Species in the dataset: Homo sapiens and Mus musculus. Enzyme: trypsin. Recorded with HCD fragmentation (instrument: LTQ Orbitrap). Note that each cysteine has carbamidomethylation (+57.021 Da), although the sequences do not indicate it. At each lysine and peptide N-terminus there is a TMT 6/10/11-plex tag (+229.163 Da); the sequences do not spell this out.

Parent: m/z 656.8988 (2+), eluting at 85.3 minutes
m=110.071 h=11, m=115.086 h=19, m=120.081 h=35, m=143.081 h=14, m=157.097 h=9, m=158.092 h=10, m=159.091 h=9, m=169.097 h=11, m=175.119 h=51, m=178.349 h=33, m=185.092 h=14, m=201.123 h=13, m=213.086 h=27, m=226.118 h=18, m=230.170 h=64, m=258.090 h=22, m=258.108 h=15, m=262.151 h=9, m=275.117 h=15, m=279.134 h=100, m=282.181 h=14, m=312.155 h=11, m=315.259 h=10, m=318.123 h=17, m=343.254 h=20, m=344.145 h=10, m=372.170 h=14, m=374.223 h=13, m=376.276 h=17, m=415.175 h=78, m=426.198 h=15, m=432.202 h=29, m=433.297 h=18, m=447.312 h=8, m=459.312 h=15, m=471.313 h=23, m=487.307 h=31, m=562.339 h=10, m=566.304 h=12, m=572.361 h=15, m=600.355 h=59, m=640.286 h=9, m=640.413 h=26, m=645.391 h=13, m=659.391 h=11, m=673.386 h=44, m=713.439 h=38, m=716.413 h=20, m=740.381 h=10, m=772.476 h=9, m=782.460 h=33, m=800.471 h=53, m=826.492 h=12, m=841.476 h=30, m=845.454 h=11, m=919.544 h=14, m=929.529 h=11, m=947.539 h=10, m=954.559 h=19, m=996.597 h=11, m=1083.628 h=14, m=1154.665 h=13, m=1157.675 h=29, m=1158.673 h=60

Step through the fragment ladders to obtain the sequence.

The precursor appears at m/z 656.8988 with charge 2+; its neutral mass is 1311.783 Da.

y series (read from the C-terminus; start 19.018, water plus a proton):
y1 175.119: +156.101 = R
y 640.413: +465.294 = a gap, left open
y 826.492: +186.079 = W
y 996.597: +170.105 = a gap that fits A + V, or G + L/I (order open)
Delta mass, final y ion to intact peptide (MH+): 316.19 = S with the terminal +229.16

b ladder (N-terminus first), start = proton (1.007):
b2 374.223: +373.216 = a gap that fits G + S, after taking off the terminal +229.16 (order open)
b3 487.307: +113.084 = L/I
b4 673.386: +186.079 = W
b6 841.476: +168.090 = a gap that fits A + P (order open)
b7 954.559: +113.083 = L/I
From the last b ion to the whole peptide (MH+, less water): 340.22 = a gap, left open

Joining the ladders at b 374.223 and y 996.597: 57.02 = G
Joining the ladders at b 954.559 and y 175.119: 184.12 = a gap that fits A + L/I (order open)

What the steps support is SGLW(168.090 Da)L(184.12 Da)R; they leave the rest open. Any L could be I.

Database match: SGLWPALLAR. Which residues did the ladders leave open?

168.090 Da is PA, whose residues add up to 168.090.
184.12 Da is LA, whose residues add up to 184.121.
The whole peptide comes to 1311.787 Da, against 1311.783 measured.

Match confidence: high, 99%
Peak assignments: whole tag (230.170) | y1 (175.119) | b4 (673.386) | b3 (487.307) | b6 (841.476) | y6 (640.413) | b7 (954.559) | a3 (459.312) | a4 (645.391) | b2 (374.223) | y7 (826.492) | y9 (996.597) | y1-NH3 (158.092) | imm. W (159.091)